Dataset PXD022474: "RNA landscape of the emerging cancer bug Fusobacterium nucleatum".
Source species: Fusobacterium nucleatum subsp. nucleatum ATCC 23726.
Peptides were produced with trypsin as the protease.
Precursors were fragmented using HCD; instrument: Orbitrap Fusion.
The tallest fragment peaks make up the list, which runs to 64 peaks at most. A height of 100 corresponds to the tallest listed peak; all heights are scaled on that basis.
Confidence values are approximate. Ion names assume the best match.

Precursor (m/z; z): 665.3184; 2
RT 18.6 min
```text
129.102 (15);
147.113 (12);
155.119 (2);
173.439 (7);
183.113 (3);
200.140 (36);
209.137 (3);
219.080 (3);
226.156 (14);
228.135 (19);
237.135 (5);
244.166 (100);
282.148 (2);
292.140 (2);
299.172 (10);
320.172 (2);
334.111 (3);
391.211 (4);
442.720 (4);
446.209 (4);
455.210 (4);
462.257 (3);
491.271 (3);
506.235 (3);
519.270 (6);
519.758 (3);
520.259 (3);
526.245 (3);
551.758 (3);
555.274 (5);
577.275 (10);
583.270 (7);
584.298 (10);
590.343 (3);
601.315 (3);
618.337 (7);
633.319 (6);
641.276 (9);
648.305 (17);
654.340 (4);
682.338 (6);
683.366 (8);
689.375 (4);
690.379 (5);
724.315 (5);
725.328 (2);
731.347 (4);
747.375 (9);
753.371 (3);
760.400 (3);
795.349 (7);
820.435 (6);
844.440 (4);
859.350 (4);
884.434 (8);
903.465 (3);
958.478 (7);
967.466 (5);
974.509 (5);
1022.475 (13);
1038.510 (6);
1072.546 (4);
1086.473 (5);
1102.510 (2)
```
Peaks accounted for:
129.102 → y1-H2O
147.113 → y1
200.140 → a2
219.080 → int AM(+15.99)
226.156 → y2-H2O
228.135 → b2
237.135 → int HV
244.166 → y2
282.148 → b3-NH3
299.172 → b3
334.111 → int AM(+15.99)D
442.720 → y8 2+
446.209 → b4
455.210 → int AM(+15.99)HV
506.235 → y4
519.270 → b5-CH4SO
519.758 → y10-CH4SO 2+
520.259 → y10-CH4SO 2+ M+1
551.758 → y10 2+
555.274 → a5
577.275 → y5
583.270 → b5
618.337 → b6-CH4SO
633.319 → precursor-CH4SO 2+
648.305 → y6
654.340 → a6
682.338 → b6
689.375 → b7-CH4SO
747.375 → y7
753.371 → b7
820.435 → y8-CH4SO
884.434 → y8
967.466 → y9-CH4SO
1022.475 → b10-CH4SO
1038.510 → y10-CH4SO
1086.473 → b10
1102.510 → y10
Sequences that fit:
- NIAM(+15.99)HVAAM(+15.99)DPK, probability 99%
Chemical formula: C55H92N16O18S2 | Theoretical neutral mass: 1328.6217 Da | Intensity explained: 76% | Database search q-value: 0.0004 | Species: Fusobacterium nucleatum | Neutral mass: 1328.622 Da